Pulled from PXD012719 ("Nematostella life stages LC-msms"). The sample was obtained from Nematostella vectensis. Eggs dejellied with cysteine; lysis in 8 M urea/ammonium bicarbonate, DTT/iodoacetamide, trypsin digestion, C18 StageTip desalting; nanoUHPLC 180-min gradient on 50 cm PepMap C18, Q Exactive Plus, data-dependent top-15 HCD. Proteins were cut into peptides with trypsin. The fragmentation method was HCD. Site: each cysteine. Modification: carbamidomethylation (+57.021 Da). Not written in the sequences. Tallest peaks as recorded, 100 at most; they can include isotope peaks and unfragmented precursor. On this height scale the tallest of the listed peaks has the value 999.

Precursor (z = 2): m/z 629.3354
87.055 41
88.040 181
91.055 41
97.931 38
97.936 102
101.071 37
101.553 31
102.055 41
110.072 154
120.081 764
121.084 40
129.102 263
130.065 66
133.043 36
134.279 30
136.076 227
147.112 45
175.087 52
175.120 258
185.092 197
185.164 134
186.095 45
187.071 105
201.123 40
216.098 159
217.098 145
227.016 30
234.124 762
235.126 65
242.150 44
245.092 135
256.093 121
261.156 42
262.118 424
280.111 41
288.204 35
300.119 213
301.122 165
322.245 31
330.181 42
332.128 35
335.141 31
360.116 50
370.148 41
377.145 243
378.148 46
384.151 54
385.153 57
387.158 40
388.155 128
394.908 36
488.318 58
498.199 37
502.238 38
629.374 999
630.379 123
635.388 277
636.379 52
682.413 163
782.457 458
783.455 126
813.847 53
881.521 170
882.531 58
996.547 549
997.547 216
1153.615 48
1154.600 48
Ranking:
1) NFDVFFSLIR (confidence 99%)
Backbone bonds with an ion: 7 of 9; Species: Nematostella vectensis; Precursor neutral mass: 1256.656 Da; Residues whose order the peaks leave open: N1-F2, S7-L8
Annotated peaks: y1 175.120; y2 288.204; y4 488.318; y5 635.388; y6 782.457; y7 881.521; y8 996.547; b2 262.118; b3 377.145; b2-17 245.092; b3-17 360.116; a1 87.055; a2 234.124; int(SL) 201.123; Imm-D 88.040; Imm-F 120.081; Imm-F iso1 121.084; a2 iso1 235.126; b3 iso1 378.148; y6 iso1 783.455; y7 iso1 882.531; y8 iso1 997.547